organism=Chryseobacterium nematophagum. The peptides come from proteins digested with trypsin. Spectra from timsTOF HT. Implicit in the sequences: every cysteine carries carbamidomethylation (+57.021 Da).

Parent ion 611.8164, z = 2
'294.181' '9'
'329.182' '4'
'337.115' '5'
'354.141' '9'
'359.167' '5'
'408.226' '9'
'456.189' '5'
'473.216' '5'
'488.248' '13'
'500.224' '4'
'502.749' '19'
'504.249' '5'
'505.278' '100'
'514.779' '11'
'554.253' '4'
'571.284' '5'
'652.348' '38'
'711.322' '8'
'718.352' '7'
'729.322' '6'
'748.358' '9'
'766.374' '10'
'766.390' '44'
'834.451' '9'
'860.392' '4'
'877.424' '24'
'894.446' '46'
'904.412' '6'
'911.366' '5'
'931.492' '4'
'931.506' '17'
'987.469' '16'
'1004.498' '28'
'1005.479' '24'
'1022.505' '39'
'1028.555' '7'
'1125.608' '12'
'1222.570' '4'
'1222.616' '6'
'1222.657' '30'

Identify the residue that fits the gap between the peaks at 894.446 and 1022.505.
A residue mass of 128.059, that of glutamine (Q), matches the observed gap of 128.059.

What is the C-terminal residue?
That is lysine (K).

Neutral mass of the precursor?
1221.618 Da, where the mass equals 2 times (m/z − 1.00728).

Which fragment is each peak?
y2	294.181
b3	329.182
y3	408.226
int. NFPN	473.216
y4-NH3	488.248
y4	505.278
b5-NH3	554.253
b5	571.284
y5	652.348
b6	718.352
y6	766.390
y7-NH3	877.424
y7	894.446
y8-NH3	1005.479
y8	1022.505
parent	1222.616

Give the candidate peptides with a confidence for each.
SLQQNFPNFK (0.99)

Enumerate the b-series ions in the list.
b3, b5 and b6.

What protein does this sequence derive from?
Uroporphyrinogen-III synthase (D1631_02310, A0A3M7TLA0), residues 188 to 197.

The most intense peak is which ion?
The m/z 505.278 peak is y4, meaning the last 4 residues (PNFK), charge 1+.

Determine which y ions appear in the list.
y2, y3, y4, y5, y6, y7 and y8.